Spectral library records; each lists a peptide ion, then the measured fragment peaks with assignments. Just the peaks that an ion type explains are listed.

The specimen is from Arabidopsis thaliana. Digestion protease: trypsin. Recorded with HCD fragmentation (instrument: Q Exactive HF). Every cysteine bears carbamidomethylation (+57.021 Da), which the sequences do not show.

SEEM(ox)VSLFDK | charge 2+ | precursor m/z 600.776
102.056	11	imm. E
120.081	8	imm. F
129.102	18	y1-H2O
130.086	11	y1-NH3
147.112	21	y1
173.129	3	int. SL-CO
189.087	100	a2
199.072	7	b2-H2O
201.123	3	int. SL
217.082	79	b2
219.115	3	int. M(ox)V-CO
244.130	4	y2-H2O
247.111	3	int. M(ox)V
259.073	24	int. EM(ox)-H2O
262.140	41	y2
263.101	1	int. FD
277.086	17	int. EM(ox)
328.115	3	b3-H2O
334.145	2	int. M(ox)VS
346.124	28	b3
358.142	10	int. EM(ox)V-H2O
376.150	2	int. EM(ox)V
409.209	48	y3
475.155	2	b4-H2O
493.164	16	b4
522.291	26	y4
528.227	3	b5-CH4SO
564.237	3	a5
568.775	13	precursor-CH4SO(2+)
592.227	3	b5
609.324	87	y5
708.394	55	y6
791.427	13	y7-CH4SO
855.429	24	y7
920.476	30	y8-CH4SO
966.464	7	y8-H2O
984.473	43	y8
Estimated confidence: 99%

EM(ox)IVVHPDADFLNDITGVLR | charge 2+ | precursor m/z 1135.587
110.072	9	imm. H
120.081	4	imm. F
175.119	8	y1
258.145	4	int. TGV
259.074	4	b2-H2O
277.087	8	b2
288.203	9	y2
372.159	5	b3-H2O
390.169	19	b3
471.228	9	b4-H2O
489.238	21	b4
524.309	8	b5-CH4SO
588.306	16	b5
658.425	21	y6
661.365	25	b6-CH4SO
725.364	55	b6
832.917	5	y15-H2O(2+)
841.929	21	y15(2+)
1103.583	56	precursor-CH4SO(2+)
1126.571	40	precursor-H2O(2+)
1147.643	17	y10
1545.795	100	y14
1682.838	34	y15
1781.917	9	y16
Estimated confidence: 90%